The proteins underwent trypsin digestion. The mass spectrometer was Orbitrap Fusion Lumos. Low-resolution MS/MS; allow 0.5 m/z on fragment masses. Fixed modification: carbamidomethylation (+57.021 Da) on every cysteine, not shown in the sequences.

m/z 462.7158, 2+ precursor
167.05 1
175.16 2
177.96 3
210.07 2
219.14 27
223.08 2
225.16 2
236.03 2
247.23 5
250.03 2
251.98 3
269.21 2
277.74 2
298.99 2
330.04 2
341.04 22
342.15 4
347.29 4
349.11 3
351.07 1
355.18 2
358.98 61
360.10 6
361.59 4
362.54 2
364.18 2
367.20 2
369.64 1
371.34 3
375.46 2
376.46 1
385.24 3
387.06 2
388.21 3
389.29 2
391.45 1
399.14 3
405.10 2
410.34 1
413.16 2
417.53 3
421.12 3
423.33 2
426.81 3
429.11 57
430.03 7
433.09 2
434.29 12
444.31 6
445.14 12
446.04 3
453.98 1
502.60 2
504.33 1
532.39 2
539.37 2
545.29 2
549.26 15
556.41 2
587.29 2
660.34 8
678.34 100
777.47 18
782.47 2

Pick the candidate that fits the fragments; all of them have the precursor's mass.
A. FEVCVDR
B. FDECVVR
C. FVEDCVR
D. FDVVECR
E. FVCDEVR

C, sequence FVEDCVR. The b and y ions that match come to 5 for A, 3 for B, 8 for C, 4 for D and 5 for E.

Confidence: probable, 95%
Interpreted peaks:
m/z 175.16: y1
m/z 434.29: y3
m/z 549.26: y4
m/z 678.34: y5
m/z 777.47: y6
m/z 247.23: b2
m/z 660.34: y5-H2O
m/z 219.14: a2